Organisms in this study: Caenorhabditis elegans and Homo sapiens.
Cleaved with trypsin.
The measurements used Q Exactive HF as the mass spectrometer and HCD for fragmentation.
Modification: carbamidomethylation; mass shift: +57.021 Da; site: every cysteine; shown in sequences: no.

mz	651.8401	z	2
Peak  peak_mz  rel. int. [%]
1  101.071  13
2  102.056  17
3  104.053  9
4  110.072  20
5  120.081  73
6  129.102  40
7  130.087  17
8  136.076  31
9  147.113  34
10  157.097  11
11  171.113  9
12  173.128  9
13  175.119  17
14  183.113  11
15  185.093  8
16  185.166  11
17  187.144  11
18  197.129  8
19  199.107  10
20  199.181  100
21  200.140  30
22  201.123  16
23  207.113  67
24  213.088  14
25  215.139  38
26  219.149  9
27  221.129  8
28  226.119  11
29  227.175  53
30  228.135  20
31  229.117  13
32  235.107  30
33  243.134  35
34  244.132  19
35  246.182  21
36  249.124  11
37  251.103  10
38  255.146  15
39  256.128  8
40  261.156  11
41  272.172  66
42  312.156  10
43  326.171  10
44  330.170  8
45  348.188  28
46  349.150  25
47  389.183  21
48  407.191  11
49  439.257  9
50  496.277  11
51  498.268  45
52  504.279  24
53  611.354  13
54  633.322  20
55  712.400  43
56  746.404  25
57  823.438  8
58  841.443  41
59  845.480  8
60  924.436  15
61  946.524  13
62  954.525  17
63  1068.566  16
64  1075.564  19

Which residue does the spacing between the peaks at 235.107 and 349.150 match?
Taking the difference yields 114.043, in agreement with asparagine (N), residue mass 114.043.

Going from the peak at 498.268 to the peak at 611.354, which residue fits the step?
Observed difference: 113.086. Matching residue: leucine or isoleucine (L/I). Residue mass: 113.084.

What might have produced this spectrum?
  SFNLETLPEPR	99%

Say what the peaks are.
120.08 → imm(F)
207.11 → a2
272.17 → y2
498.27 → y4
712.40 → y6
841.44 → y7
235.11 → b2
348.19 → y6-NH3(2+)
349.15 → b3
102.06 → imm(E)
954.53 → y8
175.12 → y1
1068.57 → y9
255.15 → y2-NH3
611.35 → y5
823.44 → y7-H2O

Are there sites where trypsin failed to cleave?
Zero missed sites.

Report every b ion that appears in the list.
b2 and b3.

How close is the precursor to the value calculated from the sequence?
Calc. m/z 651.8381, error +3.1 ppm.

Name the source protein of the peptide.
Fibronectin type-III domain-containing protein (let-805, Q9UB28, Caenorhabditis elegans), residues 3843 to 3853.